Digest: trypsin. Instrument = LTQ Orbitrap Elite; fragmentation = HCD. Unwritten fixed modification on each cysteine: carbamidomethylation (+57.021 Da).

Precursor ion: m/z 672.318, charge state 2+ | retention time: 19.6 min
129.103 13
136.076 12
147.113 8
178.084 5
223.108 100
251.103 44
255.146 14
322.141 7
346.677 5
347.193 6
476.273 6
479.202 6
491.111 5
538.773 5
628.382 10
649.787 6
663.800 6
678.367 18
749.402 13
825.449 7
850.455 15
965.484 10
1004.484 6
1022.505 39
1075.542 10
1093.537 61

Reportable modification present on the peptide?
No reportable modification.

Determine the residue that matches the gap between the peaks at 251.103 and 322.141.
The difference is 71.038, which corresponds to alanine (A), residue mass 71.037.

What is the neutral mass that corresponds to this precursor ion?
Neutral mass: 1342.621 Da; formula: (m/z − 1.00728) × 2.

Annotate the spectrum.
147.113 → y1 +K
476.273 → y4 +SEL
678.367 → y6 +TT
749.402 → y7 +A
850.455 → y8 +T
965.484 → y9 +D
1022.505 → y10 +G
1093.537 → y11 +A
251.103 → b2 +SY
322.141 → b3 +A
129.103 → y1-H2O
1004.484 → y10-H2O
1075.542 → y11-H2O
223.108 → a2
663.800 → prec-NH3++
136.076 → Y immonium

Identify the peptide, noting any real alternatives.
SYAGDTATTSELK
Est. probability: 99%
Could also be: none

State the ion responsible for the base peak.
m/z 223.108 represents a2, namely the first 2 residues (SY), charge 1+, minus CO.

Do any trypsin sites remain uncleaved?
None present.

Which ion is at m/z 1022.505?
The peak at m/z 1022.505 belongs to y10, i.e. the last 10 residues (GDTATTSELK), charge 1+.

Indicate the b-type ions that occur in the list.
b2 and b3.